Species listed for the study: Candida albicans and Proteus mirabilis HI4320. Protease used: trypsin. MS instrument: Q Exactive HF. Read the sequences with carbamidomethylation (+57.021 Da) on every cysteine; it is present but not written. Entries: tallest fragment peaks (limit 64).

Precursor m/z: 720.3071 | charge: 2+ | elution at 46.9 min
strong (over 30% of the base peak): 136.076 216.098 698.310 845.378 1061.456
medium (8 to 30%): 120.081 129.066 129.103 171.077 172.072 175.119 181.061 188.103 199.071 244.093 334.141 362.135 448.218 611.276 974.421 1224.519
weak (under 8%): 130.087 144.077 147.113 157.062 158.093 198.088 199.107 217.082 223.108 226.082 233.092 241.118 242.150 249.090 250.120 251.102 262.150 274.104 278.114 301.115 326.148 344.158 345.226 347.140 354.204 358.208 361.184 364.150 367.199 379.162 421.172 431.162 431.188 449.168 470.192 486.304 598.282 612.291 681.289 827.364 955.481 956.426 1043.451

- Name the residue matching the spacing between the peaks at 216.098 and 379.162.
  Gap: 163.064 | Match: tyrosine (Y) | Residue mass: 163.063

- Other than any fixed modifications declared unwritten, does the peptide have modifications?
  No, there is none to report.

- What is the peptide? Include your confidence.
  TNYSEFSYSGER - 99%

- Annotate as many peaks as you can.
  imm F 120.081, imm Y 136.076, y1-NH3 158.093, y1 175.119, a2 188.103, b2-H2O 198.088, b2-NH3 199.071, b2 216.098, int. SE 217.082, int. YS-CO 223.108, int. YS-H2O 233.092, int. NY-CO 250.120, int. YS 251.102, int. SGE 274.104, int. NY 278.114, y3-NH3 344.158, y3 361.184, b3-NH3 362.135, int. SEF 364.150, b3 379.162, y4-NH3 431.188, y4 448.218, b4-NH3 449.168, y5 611.276, y6-NH3 681.289, y6 698.310, y7-H2O 827.364, y7 845.378, y8 974.421, y9-H2O 1043.451, y9 1061.456, y10 1224.519

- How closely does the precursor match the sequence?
  Error -0.3 ppm vs. calculated m/z 720.3073.

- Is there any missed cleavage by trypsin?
  No missed sites.

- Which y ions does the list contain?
  y1, y3, y4, y5, y6, y7, y8, y9 and y10.

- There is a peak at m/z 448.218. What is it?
  mz=448.218; ion=y4; description=the last 4 residues (SGER), charge 1+